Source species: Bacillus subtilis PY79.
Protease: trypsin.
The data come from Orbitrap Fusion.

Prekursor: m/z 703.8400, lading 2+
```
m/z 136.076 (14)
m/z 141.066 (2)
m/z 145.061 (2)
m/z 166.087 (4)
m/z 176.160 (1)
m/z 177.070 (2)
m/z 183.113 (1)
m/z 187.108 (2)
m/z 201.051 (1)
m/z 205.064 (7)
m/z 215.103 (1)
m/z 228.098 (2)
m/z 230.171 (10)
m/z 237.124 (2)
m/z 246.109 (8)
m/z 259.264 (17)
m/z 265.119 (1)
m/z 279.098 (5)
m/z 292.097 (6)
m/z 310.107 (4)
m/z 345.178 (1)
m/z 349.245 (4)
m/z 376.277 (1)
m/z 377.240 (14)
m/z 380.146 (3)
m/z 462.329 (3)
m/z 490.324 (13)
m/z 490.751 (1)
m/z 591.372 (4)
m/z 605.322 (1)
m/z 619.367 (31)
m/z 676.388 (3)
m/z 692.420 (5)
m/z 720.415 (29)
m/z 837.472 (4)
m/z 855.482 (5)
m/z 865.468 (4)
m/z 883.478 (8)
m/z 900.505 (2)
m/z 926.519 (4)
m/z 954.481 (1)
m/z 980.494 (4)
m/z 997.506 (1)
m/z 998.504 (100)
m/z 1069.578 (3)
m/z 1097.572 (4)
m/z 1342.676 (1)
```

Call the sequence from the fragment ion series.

In neutral form, the 2+ precursor at m/z 703.8400 has a mass of 1405.665 Da.

b series, N-terminal end first, starting from the mass of a proton (1.007):
b1 377.240: +376.233 = F with the terminal +229.16
b2 490.324: +113.084 = L/I
b3 619.367: +129.043 = E
b4 720.415: +101.048 = T
b5 883.478: +163.063 = Y
b6 998.504: +115.026 = D
b7 1097.572: +99.068 = V
Whole peptide (MH+, less water) minus the last b ion: 291.09 = a gap that could be C(+57.02) + M

Sequence with mass gaps: (tmt)-FLETYDV[291.09 Da]. Any L could be I.

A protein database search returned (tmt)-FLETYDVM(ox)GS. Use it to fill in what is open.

M(ox)GS accounts for the 291.09 gap (calc. 291.089).
The whole peptide comes to 1405.664 Da, against 1405.665 measured.

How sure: very high
What each peak is:
310.11	y3 +M(ox)GS
377.24	b1 +(tmt)-F
490.32	b2 +L
619.37	b3 +E
720.42	b4 +T
883.48	b5 +Y
998.50	b6 +D
1097.57	b7 +V
145.06	y2-H2O
246.11	y3-CH4SO
292.10	y3-H2O
345.18	y4-CH4SO
865.47	b5-H2O
980.49	b6-H2O
349.25	a1
462.33	a2
591.37	a3
692.42	a4
855.48	a5
1069.58	a7
177.07	int. M(ox)G-CO
187.11	int. DV-CO
205.06	int. M(ox)G
215.10	int. DV
237.12	int. TY-CO
265.12	int. TY
279.10	int. YD
380.15	int. TYD
136.08	imm. Y
230.17	whole tag